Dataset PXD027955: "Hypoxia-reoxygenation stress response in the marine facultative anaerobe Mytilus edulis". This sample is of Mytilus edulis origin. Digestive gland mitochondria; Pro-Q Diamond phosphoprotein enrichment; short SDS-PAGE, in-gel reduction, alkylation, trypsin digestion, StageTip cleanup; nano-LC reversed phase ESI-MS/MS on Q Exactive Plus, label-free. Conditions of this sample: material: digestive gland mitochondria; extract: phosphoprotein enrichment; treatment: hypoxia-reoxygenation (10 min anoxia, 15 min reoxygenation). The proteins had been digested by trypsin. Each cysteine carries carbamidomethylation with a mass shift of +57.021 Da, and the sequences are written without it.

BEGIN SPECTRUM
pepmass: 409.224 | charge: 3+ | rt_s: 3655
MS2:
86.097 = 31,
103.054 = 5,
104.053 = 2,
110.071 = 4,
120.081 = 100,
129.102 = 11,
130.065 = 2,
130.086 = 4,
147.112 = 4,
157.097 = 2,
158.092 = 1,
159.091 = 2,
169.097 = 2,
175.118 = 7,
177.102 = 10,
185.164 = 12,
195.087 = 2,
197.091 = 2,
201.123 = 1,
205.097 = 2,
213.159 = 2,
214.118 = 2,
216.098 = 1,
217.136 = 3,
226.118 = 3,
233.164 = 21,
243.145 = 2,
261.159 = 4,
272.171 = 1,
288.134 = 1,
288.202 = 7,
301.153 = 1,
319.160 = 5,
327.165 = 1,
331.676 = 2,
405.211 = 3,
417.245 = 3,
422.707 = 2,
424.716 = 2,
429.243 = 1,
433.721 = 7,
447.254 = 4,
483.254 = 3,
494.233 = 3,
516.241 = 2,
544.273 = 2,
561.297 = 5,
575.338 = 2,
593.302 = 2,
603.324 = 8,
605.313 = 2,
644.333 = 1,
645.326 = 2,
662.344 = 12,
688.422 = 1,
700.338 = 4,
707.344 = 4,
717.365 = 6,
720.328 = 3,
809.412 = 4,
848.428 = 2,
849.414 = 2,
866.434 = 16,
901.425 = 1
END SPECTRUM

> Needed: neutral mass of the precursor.
Neutral mass = 3 × (m/z − 1.00728) = 1224.650 Da.

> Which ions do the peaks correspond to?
{"F immonium": 120.08, "L/I immonium": 86.10, "a_2": 233.16, "y_8": 866.43, "internal LV-CO": 185.16, "y_6": 662.34, "y_1-H2O": 129.10, "internal GF-CO": 177.10, "y_8^2+": 433.72, "y_3": 319.16, "y_5": 561.30, "b_2": 261.16, "y_1": 147.11, "y_4": 447.25, "y_1-NH3": 130.09, "y_7": 809.41, "y_7^2+": 405.21, "b_4": 417.25, "y_9^2+": 483.25, "internal VG": 157.10, "internal LV": 213.16, "internal GF": 205.10, "b_2-H2O": 243.15, "y_8-NH3": 849.41, "y_8-H2O^2+": 424.72, "y_8-H2O": 848.43, "y_6^2+": 331.68, "y_5-NH3": 544.27, "y_6-H2O": 644.33, "internal TN": 216.10, "y_3-H2O": 301.15, "y_4-H2O": 429.24}

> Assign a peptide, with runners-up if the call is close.
#1 FLVGFTNKGDK - 99%

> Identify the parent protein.
Translocon-associated protein subunit alpha (MEDL_60177, A0A8S3V1R7), residues 89 to 99.